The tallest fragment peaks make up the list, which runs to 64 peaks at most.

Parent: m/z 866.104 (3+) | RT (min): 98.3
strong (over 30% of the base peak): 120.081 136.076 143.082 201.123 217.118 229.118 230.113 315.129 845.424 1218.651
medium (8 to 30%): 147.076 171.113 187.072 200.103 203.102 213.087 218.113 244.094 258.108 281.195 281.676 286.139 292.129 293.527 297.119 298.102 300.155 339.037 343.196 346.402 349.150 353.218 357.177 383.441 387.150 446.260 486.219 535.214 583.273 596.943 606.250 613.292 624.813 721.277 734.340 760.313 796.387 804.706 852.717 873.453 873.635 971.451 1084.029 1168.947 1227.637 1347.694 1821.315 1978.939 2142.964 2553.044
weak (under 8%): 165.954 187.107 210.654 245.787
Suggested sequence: VEGEAAAADLIHAVVDAGYQADLVAAG
Assignment confidence: fairly high, 90%
Close rivals: n/a
Modified residues: none
Theoretical neutral mass: 2595.2817 Da
Explained intensity: 42%
Bonds covered: 8 of 26
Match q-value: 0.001
Protein match: Heavy metal-binding protein (THSYN_16845, A0A2K8UA55)
Protein positions: 43-69
Order not fixed by the main ion series: V1-E2, E4-A5, A6-A13, V15-G18, Y19-V24, A26-G27
Peaks accounted for:
147.076: y2
218.113: y3
229.118: b2
286.139: b3
486.219: b5
624.813: b13^2
1347.694: b14
845.424: b18^2
200.103: y3-18
201.123: a2
244.094: internal-DAG
258.108: internal-GEA
292.129: internal-AGY
300.155: internal-ADL
315.129: internal-QAD
349.150: internal-GYQ
387.150: internal-EGEA
136.076: imm Y

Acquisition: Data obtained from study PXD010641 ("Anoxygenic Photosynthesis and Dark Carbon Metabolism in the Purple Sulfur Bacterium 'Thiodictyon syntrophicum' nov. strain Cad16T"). The sample was taken from Candidatus Thiodictyon syntrophicum str. Cad16. enzyme=trypsin. These are HCD spectra acquired on Q Exactive.